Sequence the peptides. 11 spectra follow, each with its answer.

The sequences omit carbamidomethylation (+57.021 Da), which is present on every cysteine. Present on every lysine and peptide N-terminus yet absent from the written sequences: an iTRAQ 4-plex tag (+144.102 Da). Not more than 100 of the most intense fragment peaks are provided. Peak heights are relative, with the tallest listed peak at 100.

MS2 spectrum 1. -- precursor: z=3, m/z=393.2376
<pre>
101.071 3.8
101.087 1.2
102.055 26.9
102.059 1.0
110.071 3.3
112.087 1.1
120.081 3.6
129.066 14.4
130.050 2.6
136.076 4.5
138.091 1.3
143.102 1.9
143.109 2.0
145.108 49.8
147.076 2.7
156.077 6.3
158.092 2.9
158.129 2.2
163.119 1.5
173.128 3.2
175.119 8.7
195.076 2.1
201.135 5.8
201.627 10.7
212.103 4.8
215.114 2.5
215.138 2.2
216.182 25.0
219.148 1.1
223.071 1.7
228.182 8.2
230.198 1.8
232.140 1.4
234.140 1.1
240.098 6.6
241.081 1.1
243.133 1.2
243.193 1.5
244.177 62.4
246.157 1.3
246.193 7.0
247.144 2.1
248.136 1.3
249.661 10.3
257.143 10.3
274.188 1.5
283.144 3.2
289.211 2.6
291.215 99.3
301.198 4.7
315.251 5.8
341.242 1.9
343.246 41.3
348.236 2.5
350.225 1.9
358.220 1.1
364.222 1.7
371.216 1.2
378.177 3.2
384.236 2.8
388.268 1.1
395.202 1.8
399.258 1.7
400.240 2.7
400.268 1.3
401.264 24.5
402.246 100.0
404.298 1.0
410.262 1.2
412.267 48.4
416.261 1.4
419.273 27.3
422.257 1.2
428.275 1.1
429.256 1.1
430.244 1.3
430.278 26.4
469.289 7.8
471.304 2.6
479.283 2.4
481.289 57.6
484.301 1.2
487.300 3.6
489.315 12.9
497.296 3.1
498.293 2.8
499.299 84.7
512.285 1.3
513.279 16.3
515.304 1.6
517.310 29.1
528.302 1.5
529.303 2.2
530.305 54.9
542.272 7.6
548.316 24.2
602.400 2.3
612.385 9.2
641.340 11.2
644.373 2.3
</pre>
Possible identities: {"VVSSIEQK": "very strong"}
Bond coverage: 7 of 7
Residues the ladder does not order: none
Matched peaks: 101.07 imm. Q, 102.06 imm. E, 145.11 whole tag, 201.63 y_2-NH3 2+, 215.14 internal IE-CO, 216.18 a_1, 243.13 internal IE, 244.18 b_1, 274.19 y_1-NH3, 291.22 y_1, 315.25 a_2, 343.25 b_2, 401.26 y_2-H2O, 402.25 y_2-NH3, 412.27 b_3-H2O, 419.27 y_2, 430.28 b_3, 489.32 a_4, 499.30 b_4-H2O, 517.31 b_4, 530.31 y_3-H2O, 548.32 y_3, 612.39 b_5-H2O, 644.37 y_4-NH3

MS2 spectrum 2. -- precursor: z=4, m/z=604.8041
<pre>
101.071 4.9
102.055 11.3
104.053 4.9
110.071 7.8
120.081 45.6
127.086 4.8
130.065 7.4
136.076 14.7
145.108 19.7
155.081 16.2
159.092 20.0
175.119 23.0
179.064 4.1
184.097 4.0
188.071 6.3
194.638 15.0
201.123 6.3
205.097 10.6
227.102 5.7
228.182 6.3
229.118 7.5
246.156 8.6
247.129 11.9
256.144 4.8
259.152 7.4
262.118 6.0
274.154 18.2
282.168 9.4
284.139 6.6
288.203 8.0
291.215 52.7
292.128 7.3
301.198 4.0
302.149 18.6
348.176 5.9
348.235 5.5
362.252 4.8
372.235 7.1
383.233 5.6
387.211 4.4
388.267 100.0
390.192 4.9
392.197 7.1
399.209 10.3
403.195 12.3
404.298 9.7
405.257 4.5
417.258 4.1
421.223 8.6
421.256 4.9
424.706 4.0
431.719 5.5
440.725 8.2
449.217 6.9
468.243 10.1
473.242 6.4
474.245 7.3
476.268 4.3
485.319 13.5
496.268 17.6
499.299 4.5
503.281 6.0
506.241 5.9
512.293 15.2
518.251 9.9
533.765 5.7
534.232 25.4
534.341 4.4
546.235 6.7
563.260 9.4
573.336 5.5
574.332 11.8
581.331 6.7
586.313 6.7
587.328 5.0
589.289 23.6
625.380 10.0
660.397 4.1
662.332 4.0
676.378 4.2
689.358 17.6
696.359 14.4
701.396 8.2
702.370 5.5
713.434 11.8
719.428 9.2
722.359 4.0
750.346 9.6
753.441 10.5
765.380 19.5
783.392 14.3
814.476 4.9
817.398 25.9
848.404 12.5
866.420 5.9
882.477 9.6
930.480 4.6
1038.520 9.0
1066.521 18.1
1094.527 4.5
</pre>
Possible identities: {"HWLDSPWPGFFNVDGEPK": "very strong"}
Bond coverage: 11 of 17
Protein: 2-oxoglutarate dehydrogenase-like, mitochondrial (Ogdhl, E9Q7L0)
Species: Mus musculus
Residues the ladder does not order: P8-V13, G15-E16
Matched peaks: 102.06 imm. E, 110.07 imm. H, 120.08 imm. F, 145.11 whole tag, 159.09 imm. W, 194.64 y_2 2+, 282.17 b_1, 291.22 y_1, 302.15 internal PGF, 388.27 y_2, 392.20 b_5 2+, 431.72 b_6-H2O 2+, 440.73 b_6 2+, 449.22 internal PGFF, 468.24 b_2, 499.30 y_3-H2O, 533.77 b_7 2+, 563.26 internal PGFFN, 574.33 y_4, 581.33 b_3, 662.33 internal PGFFNV, 689.36 y_5, 696.36 b_4, 765.38 b_5-H2O, 783.39 b_5, 1038.52 a_7, 1066.52 b_7

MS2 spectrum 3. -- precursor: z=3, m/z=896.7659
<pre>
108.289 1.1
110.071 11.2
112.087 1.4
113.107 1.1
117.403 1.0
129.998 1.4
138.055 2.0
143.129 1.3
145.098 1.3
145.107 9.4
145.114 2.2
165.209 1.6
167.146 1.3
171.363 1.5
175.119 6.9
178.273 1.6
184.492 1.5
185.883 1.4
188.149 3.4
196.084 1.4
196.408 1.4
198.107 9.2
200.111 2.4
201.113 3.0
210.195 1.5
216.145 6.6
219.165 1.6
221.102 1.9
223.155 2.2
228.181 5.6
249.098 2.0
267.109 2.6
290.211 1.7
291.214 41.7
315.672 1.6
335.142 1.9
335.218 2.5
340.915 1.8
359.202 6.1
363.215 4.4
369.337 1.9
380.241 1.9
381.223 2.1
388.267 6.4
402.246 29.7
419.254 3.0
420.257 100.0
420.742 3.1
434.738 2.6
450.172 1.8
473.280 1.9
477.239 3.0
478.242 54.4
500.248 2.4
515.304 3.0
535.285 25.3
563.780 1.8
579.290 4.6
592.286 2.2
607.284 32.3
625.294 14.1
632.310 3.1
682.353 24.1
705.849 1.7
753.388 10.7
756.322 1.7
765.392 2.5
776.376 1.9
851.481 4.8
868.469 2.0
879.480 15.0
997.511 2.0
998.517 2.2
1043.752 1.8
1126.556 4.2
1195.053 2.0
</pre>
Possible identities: {"RPFWHEEHIEGGHSNTDRPSR": "strong"}
Bond coverage: 9 of 20
Protein: L-amino-acid oxidase (Il4i1, O09046)
Species: Mus musculus
Residues the ladder does not order: R1-H5, I9-E10, G11-T16, P19-S20
Matched peaks: 110.07 imm. H, 112.09 imm. R-NH3, 175.12 y_1, 315.67 y_5 2+, 359.20 y_3, 434.74 b_5 2+, 515.30 y_4, 563.78 b_7 2+, 592.29 y_11 2+, 632.31 b_8 2+, 868.47 b_5, 997.51 b_6, 998.52 b_6 isotope, 1126.56 b_7

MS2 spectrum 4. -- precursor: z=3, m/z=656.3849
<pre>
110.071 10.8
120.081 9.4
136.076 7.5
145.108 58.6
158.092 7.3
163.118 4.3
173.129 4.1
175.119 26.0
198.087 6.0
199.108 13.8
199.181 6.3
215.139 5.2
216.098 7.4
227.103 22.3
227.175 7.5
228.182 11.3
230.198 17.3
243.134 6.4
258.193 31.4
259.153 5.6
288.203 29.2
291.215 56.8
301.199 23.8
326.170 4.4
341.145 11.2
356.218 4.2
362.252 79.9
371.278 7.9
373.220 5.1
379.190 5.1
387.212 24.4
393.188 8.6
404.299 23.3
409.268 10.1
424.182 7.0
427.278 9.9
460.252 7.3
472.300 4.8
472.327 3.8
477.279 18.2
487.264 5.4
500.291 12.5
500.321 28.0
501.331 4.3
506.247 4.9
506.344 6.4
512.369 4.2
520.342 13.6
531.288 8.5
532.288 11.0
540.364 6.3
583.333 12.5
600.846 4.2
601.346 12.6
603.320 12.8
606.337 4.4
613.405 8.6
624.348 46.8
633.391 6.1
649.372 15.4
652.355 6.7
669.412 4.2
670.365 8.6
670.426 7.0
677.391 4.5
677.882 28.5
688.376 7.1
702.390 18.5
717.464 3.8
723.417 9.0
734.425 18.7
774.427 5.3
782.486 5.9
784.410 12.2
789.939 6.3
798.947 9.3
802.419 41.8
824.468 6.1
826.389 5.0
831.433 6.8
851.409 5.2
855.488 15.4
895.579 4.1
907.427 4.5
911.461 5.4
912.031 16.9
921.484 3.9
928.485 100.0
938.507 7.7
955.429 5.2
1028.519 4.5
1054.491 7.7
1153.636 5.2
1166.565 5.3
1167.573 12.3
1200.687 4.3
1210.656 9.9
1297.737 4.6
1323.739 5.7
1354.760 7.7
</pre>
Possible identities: {"LLELGPKPEVAQQTR": "strong"}
Bond coverage: 12 of 14
Protein: Coatomer subunit alpha (Copa, Q8CIE6)
Species: Mus musculus
Residues the ladder does not order: Q12-T14
Matched peaks: 145.11 whole tag, 158.09 y_1-NH3, 175.12 y_1, 230.20 a_1, 258.19 b_1, 326.17 internal PEV, 356.22 internal LEL, 371.28 b_2, 427.28 internal GPK, 472.33 a_3, 500.32 b_3, 520.34 b_7 2+, 532.29 y_4, 540.36 internal LGPK, 600.85 y_9 2+, 603.32 y_5, 613.41 b_4, 633.39 b_9 2+, 649.37 y_10 2+, 670.43 b_5, 677.88 y_11 2+, 702.39 y_6, 734.43 y_12 2+, 789.94 y_13-H2O 2+, 798.95 y_13 2+, 831.43 y_7, 855.49 y_14 2+, 911.46 y_8-NH3, 928.49 y_8, 1200.69 y_9, 1297.74 y_10, 1354.76 y_11

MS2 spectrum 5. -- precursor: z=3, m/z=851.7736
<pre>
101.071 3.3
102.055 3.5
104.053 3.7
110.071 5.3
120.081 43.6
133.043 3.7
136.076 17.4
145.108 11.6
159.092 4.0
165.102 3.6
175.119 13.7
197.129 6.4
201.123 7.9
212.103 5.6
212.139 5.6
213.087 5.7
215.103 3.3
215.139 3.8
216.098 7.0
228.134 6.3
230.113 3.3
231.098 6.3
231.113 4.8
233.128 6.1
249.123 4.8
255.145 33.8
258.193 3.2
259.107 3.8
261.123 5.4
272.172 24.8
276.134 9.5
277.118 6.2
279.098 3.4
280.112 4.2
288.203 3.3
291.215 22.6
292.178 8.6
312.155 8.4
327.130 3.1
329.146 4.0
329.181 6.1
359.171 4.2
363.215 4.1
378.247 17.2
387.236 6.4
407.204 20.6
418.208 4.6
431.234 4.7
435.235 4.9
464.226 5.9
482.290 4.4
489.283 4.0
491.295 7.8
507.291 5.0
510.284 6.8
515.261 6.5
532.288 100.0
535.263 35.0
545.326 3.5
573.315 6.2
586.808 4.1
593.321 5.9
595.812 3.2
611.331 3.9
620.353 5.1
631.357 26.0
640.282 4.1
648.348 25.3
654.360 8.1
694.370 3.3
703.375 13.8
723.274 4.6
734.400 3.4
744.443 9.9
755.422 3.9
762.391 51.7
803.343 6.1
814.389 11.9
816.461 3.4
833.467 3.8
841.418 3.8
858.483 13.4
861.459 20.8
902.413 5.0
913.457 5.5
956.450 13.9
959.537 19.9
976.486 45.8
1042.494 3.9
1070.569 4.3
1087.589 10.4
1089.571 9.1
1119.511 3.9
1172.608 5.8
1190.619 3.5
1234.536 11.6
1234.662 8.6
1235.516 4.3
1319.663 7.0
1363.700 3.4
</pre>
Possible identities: {"FDGALNVDLTEFQTNLVPYPR": "very strong"}
Bond coverage: 20 of 20
Residues the ladder does not order: none
Matched peaks: 101.07 imm. Q, 102.06 imm. E, 120.08 imm. F, 136.08 imm. Y, 145.11 whole tag, 175.12 y_1, 197.13 internal VP, 212.10 internal QT-H2O, 213.09 internal TE-H2O, 215.10 internal VD, 215.14 internal LT, 216.10 internal TN, 228.13 internal LN, 230.11 internal QT, 231.10 internal TE, 233.13 internal PY-CO, 249.12 internal EF-CO, 255.15 y_2-NH3, 259.11 internal EF-H2O, 261.12 internal PY, 272.17 y_2, 276.13 internal FQ, 277.12 internal EF, 292.18 b_1, 329.15 internal NVD, 329.18 internal TNL, 407.20 b_2, 418.21 y_3-NH3, 435.24 y_3, 464.23 b_3, 515.26 y_4-NH3, 532.29 y_4, 535.26 b_4, 620.35 a_5, 631.36 y_5, 648.35 b_5, 734.40 a_6, 744.44 y_6, 762.39 b_6, 833.47 a_7, 858.48 y_7, 861.46 b_7, 959.54 y_8, 976.49 b_8, 1070.57 y_9-NH3, 1087.59 y_9, 1089.57 b_9, 1172.61 b_10-H2O, 1190.62 b_10, 1234.66 y_10, 1319.66 b_11, 1363.70 y_11

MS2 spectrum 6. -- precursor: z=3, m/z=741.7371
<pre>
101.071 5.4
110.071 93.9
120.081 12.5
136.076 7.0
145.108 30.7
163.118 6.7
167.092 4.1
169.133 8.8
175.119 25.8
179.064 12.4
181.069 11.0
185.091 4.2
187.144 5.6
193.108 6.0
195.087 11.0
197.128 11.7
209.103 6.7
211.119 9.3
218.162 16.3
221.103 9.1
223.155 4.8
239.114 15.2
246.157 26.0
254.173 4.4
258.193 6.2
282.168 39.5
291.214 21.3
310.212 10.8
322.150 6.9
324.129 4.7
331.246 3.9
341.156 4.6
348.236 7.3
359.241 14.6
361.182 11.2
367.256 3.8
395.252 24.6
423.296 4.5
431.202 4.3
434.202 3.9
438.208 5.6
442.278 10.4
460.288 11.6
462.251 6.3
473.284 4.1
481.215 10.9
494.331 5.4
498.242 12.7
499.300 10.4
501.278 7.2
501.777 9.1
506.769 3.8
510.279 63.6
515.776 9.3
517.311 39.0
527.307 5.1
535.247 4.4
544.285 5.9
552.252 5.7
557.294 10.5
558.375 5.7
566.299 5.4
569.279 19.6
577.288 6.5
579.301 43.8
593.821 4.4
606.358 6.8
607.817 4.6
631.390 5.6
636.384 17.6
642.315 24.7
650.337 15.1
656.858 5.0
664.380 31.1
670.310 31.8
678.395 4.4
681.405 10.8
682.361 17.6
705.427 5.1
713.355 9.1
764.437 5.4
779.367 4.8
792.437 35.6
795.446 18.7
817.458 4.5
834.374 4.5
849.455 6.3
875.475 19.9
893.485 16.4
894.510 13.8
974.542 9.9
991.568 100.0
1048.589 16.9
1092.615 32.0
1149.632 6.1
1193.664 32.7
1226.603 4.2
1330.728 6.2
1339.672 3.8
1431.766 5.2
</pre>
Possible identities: {"TITGFQTHTTPVLLAHGER": "very strong"}
Bond coverage: 17 of 18
Protein: 26S proteasome non-ATPase regulatory subunit 2 (Psmd2, Q8VDM4)
Species: Mus musculus
Residues the ladder does not order: G17-E18
Matched peaks: 101.07 imm. Q, 110.07 imm. H, 120.08 imm. F, 145.11 whole tag, 167.09 internal HG-CO, 169.13 internal PV-CO, 175.12 y_1, 195.09 internal HG, 197.13 internal PV, 209.10 internal AH, 211.12 internal TH-CO, 218.16 a_1, 221.10 internal TH-H2O, 239.11 internal TH, 246.16 b_1, 310.21 internal PVL, 324.13 internal HGE, 331.25 a_2, 359.24 b_2, 361.18 y_3, 423.30 internal PVLL, 434.20 internal TGFQ, 442.28 b_3-H2O, 460.29 b_3, 481.22 y_4-NH3, 494.33 internal PVLLA, 498.24 y_4, 499.30 b_4-H2O, 506.77 b_8-H2O 2+, 515.78 b_8 2+, 517.31 b_4, 552.25 y_5-NH3, 557.29 b_9-H2O 2+, 566.30 b_9 2+, 569.28 y_5, 607.82 b_10-H2O 2+, 631.39 internal PVLLAH, 636.38 a_5, 656.86 y_12-H2O 2+, 664.38 b_5, 682.36 y_6, 764.44 a_6, 792.44 b_6, 795.45 y_7, 875.48 b_7-H2O, 893.49 b_7, 894.51 y_8, 974.54 y_9-NH3, 991.57 y_9, 1092.62 y_10, 1193.66 y_11, 1330.73 y_12, 1431.77 y_13

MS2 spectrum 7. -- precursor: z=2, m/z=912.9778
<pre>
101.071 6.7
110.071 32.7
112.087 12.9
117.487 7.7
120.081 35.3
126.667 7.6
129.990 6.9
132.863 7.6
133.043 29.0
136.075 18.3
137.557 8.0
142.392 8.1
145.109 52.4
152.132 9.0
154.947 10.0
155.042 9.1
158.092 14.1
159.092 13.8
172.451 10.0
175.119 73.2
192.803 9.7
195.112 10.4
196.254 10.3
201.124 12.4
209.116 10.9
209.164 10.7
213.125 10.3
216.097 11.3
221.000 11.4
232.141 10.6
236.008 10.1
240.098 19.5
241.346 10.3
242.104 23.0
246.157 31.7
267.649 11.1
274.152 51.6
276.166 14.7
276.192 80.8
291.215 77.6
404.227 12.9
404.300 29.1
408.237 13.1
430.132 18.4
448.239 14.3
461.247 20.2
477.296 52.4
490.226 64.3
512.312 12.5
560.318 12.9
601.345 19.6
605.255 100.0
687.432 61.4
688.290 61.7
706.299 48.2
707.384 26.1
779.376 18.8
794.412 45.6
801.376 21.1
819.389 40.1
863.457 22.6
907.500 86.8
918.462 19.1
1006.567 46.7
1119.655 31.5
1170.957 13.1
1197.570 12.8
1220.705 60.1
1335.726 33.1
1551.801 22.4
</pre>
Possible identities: {"ETDDTLVLSFVGQTR": "very strong"}
Bond coverage: 13 of 14
Protein: DNA damage-binding protein 1 (Ddb1, Q3U1J4)
Species: Mus musculus
Residues the ladder does not order: T2-D3
Matched peaks: 101.07 imm. Q, 112.09 imm. R-NH3, 120.08 imm. F, 145.11 whole tag, 158.09 y_1-NH3, 175.12 y_1, 201.12 internal LS, 246.16 a_1, 274.15 b_1, 276.17 y_2, 404.23 y_3, 461.25 y_4, 490.23 b_3, 560.32 y_5, 605.26 b_4, 688.29 b_5-H2O, 706.30 b_5, 707.38 y_6, 794.41 y_7, 801.38 b_6-H2O, 819.39 b_6, 907.50 y_8, 918.46 b_7, 1006.57 y_9, 1119.66 y_10, 1220.71 y_11, 1335.73 y_12, 1551.80 y_14

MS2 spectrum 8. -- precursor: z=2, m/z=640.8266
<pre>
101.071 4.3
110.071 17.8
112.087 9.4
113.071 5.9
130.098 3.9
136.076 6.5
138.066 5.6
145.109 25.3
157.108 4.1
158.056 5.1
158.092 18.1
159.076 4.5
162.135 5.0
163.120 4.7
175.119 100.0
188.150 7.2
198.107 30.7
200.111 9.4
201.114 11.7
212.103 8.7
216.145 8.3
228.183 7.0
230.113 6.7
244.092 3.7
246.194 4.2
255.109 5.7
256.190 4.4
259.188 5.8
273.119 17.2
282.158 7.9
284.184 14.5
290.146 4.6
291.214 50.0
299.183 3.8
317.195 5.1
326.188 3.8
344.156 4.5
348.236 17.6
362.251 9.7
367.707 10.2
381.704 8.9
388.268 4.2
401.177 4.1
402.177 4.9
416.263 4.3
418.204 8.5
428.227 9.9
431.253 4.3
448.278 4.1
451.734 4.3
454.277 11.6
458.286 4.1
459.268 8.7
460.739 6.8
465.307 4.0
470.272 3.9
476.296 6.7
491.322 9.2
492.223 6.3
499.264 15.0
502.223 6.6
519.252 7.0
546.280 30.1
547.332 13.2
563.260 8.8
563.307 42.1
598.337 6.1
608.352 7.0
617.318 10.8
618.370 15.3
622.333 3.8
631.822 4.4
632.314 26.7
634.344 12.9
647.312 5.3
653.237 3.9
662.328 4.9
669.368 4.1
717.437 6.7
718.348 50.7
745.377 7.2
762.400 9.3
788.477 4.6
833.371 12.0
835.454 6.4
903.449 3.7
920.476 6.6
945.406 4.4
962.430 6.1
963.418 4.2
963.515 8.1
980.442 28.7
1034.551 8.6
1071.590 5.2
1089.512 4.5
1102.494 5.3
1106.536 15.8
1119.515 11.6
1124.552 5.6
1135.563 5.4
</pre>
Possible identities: {"RFDAQTGADR": "very strong"}
Bond coverage: 9 of 9
Protein: 26S proteasome regulatory subunit 6B (Psmc4, P54775)
Species: Mus musculus
Residues the ladder does not order: none
Matched peaks: 101.07 imm. Q, 112.09 imm. R-NH3, 145.11 whole tag, 157.11 y_1-H2O, 158.09 y_1-NH3, 159.08 internal TG, 175.12 y_1, 212.10 internal QT-H2O, 230.11 internal QT, 244.09 internal GAD, 273.12 y_2-NH3, 290.15 y_2, 344.16 y_3-NH3, 381.70 b_5 2+, 401.18 y_4-NH3, 418.20 y_4, 431.25 b_2-NH3, 448.28 b_2, 451.73 b_7-H2O 2+, 460.74 b_7 2+, 502.22 y_5-NH3, 519.25 y_5, 546.28 b_3-NH3, 563.31 b_3, 617.32 b_4-NH3, 631.82 precursor-H2O 2+, 632.31 precursor-NH3 2+, 634.34 b_4, 647.31 y_6, 718.35 y_7, 745.38 b_5-NH3, 762.40 b_5, 833.37 y_8, 903.45 b_7-NH3, 920.48 b_7, 962.43 y_9-H2O, 963.42 y_9-NH3, 980.44 y_9, 1089.51 b_9-NH3, 1106.54 b_9

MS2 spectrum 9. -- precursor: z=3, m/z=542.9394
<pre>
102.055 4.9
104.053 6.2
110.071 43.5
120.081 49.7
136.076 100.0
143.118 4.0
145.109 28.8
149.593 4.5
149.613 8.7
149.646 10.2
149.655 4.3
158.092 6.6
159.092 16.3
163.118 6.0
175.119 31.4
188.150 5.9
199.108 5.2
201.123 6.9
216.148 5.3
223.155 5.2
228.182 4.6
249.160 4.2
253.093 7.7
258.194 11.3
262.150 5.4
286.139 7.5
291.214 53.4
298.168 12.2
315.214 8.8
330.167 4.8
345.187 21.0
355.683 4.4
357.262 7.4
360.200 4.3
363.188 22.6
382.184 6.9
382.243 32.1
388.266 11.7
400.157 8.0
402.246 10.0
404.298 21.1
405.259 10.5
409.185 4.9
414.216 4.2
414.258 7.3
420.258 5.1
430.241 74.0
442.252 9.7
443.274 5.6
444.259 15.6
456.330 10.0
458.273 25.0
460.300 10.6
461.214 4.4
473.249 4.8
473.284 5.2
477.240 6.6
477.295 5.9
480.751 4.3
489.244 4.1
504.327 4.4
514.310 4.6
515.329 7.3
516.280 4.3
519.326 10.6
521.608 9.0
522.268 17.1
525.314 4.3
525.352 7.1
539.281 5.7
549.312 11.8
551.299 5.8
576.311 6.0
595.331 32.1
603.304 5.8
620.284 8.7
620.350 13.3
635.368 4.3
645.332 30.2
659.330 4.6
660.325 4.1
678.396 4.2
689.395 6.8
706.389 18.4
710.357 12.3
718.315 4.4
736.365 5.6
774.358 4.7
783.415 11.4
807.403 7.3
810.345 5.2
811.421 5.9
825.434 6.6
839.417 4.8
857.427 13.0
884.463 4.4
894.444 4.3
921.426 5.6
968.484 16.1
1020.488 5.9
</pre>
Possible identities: {"AVDLYFDHLM[Oxidation]SR": "very strong"}
Bond coverage: 10 of 11
Protein: Beta-galactosidase (Glb1l2, A0A0R4J0L1)
Species: Mus musculus
Residues the ladder does not order: L4-Y5
Matched peaks: 104.05 imm. M, 110.07 imm. H, 120.08 imm. F, 136.08 imm. Y, 145.11 whole tag, 158.09 y_1-NH3, 175.12 y_1, 188.15 a_1, 216.15 b_1, 262.15 y_2, 298.17 y_5-CH4SO 2+, 315.21 b_2, 330.17 y_5 2+, 345.19 y_3-CH4SO, 402.25 a_3, 409.19 y_3, 430.24 b_3, 458.27 y_4-CH4SO, 461.21 y_7 2+, 521.61 precursor-CH4SO 3+, 522.27 y_4, 525.31 b_4-H2O, 595.33 y_5-CH4SO, 659.33 y_5, 678.40 a_5, 706.39 b_5, 710.36 y_6-CH4SO, 774.36 y_6, 857.43 y_7-CH4SO, 921.43 y_7, 968.48 b_7, 1020.49 y_8-CH4SO

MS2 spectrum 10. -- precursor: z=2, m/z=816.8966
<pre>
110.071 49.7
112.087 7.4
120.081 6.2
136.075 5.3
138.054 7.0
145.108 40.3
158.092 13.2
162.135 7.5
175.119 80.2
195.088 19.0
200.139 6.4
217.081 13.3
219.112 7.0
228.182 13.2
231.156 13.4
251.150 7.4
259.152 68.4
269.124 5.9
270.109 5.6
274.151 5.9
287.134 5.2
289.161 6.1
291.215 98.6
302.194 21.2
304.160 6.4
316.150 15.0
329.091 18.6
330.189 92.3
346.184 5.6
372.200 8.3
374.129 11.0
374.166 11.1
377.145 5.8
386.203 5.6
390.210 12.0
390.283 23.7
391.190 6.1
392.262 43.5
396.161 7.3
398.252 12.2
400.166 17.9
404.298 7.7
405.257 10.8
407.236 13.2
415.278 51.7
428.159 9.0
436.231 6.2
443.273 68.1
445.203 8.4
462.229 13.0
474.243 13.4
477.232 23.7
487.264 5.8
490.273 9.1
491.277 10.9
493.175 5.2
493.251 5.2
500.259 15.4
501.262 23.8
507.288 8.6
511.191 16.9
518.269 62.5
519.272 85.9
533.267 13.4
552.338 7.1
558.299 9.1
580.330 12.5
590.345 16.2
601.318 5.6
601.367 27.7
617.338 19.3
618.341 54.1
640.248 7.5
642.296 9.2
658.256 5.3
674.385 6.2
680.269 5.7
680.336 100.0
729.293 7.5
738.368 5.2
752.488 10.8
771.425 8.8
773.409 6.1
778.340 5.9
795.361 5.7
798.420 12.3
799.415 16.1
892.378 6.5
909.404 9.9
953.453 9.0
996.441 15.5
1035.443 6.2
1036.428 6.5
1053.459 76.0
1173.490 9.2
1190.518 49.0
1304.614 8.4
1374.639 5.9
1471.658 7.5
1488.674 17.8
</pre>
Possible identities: {"NALHGSNDFAASER": "very strong"}
Bond coverage: 13 of 13
Protein: Nucleoside diphosphate kinase homolog 5 (Nme5, Q99MH5)
Species: Mus musculus
Residues the ladder does not order: none
Matched peaks: 110.07 imm. H, 112.09 imm. R-NH3, 120.08 imm. F, 145.11 whole tag, 158.09 y_1-NH3, 175.12 y_1, 195.09 internal HG, 217.08 internal SE, 219.11 internal FA, 231.16 a_1, 251.15 internal LH, 259.15 b_1, 287.13 y_2-NH3, 302.19 a_2, 304.16 y_2, 330.19 b_2, 374.13 internal GSND, 374.17 y_3-NH3, 377.15 internal NDF, 391.19 y_3, 396.16 internal HGSN, 415.28 a_3, 443.27 b_3, 445.20 y_4-NH3, 462.23 y_4, 477.23 b_8 2+, 533.27 y_5, 552.34 a_4, 580.33 b_4, 680.34 y_6, 778.34 y_7-NH3, 795.36 y_7, 892.38 y_8-NH3, 909.40 y_8, 953.45 b_8, 996.44 y_9, 1035.44 y_10-H2O, 1036.43 y_10-NH3, 1053.46 y_10, 1173.49 y_11-NH3, 1190.52 y_11, 1374.64 y_13

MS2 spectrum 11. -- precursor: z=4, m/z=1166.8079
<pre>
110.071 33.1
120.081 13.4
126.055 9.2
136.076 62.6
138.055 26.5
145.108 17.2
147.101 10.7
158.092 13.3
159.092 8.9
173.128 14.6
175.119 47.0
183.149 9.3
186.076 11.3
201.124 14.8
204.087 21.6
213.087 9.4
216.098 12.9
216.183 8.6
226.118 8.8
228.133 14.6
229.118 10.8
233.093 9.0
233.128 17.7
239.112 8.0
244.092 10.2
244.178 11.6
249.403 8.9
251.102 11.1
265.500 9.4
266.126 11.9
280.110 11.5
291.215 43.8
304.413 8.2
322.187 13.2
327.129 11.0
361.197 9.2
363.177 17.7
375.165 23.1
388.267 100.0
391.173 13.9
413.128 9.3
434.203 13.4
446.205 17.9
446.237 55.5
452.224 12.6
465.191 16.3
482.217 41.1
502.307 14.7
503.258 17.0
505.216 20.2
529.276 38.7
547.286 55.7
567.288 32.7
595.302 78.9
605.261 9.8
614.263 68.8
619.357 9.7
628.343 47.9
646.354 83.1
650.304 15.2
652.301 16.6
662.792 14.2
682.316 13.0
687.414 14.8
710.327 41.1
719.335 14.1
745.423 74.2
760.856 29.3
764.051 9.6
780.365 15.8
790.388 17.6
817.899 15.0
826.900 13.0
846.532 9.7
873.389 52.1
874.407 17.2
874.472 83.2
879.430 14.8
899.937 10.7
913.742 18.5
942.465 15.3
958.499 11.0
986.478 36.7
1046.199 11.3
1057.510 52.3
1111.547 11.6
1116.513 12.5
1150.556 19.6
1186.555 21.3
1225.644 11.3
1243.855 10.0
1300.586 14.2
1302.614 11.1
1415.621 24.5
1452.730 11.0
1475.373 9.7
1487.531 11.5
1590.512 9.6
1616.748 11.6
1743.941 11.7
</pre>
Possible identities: {"VSDTVVEPYNATLSVHQLVENTDETYSIDNEALYDICFR": "strong"}
Bond coverage: 17 of 38
Protein: Tubulin beta-2A chain (Tubb2a, Q7TMM9)
Species: Mus musculus
Residues the ladder does not order: S2-D3, P8-I28
Matched peaks: 110.07 imm. H, 120.08 imm. F, 136.08 imm. Y, 145.11 whole tag, 158.09 y_1-NH3, 173.13 internal TV-CO, 175.12 y_1, 201.12 internal TV, 216.10 internal NT, 216.18 a_1, 229.12 internal VE, 233.09 internal YS-H2O, 244.09 internal EN, 244.18 b_1, 251.10 internal YS, 266.13 internal HQ, 322.19 y_2, 375.17 internal PYN, 446.21 internal PYNA, 446.24 b_3, 452.22 internal SVHQ, 465.19 y_3-NH3, 482.22 y_3, 529.28 b_4-H2O, 547.29 b_4, 595.30 y_4, 628.34 b_5-H2O, 646.35 b_5, 710.33 y_5, 745.42 b_6, 873.39 y_6, 874.47 b_7, 986.48 y_7, 1057.51 y_8, 1186.56 y_9, 1300.59 y_10, 1415.62 y_11

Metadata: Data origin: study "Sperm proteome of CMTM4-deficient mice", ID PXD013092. Sample: Mus musculus. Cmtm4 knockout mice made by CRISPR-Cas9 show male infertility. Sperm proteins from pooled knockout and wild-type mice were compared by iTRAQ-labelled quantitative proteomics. Recorded for this sample: material: sperm; itraq mix: Cmtm4 knockout and wild type. Enzyme: trypsin. Instrument = Q Exactive.